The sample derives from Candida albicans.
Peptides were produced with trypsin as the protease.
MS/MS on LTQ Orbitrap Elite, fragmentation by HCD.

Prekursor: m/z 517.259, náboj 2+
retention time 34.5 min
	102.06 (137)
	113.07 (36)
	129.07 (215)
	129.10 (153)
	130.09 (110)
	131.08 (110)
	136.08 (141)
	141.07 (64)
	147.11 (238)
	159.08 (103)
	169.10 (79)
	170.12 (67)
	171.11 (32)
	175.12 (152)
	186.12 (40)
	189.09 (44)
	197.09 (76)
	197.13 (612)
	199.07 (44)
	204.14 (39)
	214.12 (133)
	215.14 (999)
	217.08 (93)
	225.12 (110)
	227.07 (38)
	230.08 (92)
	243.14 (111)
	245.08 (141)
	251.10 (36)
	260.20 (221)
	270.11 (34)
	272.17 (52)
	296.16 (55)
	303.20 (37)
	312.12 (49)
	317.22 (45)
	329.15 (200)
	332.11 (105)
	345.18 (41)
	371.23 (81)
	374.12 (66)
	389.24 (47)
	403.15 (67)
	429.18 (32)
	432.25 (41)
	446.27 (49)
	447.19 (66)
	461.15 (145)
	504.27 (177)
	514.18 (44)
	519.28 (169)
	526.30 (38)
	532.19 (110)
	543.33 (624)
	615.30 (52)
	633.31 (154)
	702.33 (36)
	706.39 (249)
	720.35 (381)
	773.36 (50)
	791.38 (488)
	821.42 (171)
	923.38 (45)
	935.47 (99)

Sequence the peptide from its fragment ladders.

The neutral mass calculated from the precursor m/z 517.259 and charge 2+ is 1032.503 Da.

y fragments, read from the C-terminus, starting with one water and one proton (19.018):
y1 147.11: +128.09 = K
y2 260.20: +113.09 = L/I
y3 389.24: +129.04 = E
y4 504.27: +115.03 = D
y5 633.31: +129.04 = E
y6 720.35: +87.04 = S
y7 791.38: +71.03 = A
Spacing between the final y ion and MH+: 242.13 = a gap consistent with E + L/I, or K + N

The steps fix [242.13]ASEDELK, where a mass stands for residues that they leave open. Any L could be I.

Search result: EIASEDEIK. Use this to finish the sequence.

- EI: calculated 242.127, observed 242.13
The peptide's calculated mass is 1032.498 Da.

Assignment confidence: near certain, 99%
Matched peaks:
a1	102.06
y1-H2O	129.10
y1-NH3	130.09
internal AS-CO	131.08
internal AS-H2O	141.07
y1	147.11
internal AS	159.08
internal SE-CO	189.09
internal SE-H2O	199.07
a2	215.14
internal SE	217.08
b2-H2O	225.12
internal ED-H2O	227.07
b2	243.14
internal ED	245.08
y2	260.20
b3-H2O	296.16
internal SED	332.11
y3-H2O	371.23
internal EDE	374.12
y3	389.24
internal ASED	403.15
internal SEDE	461.15
y4	504.27
y5-H2O	615.30
y5	633.31
y6-H2O	702.33
y6	720.35
y7	791.38
Likely also present: VNDYPTAVR, 2+, precursor 517.77. Ions: y1 175.12, b2 214.12, b3 329.15, y4 446.27, y5 543.33, y6 706.39, y7 821.42, y8 935.47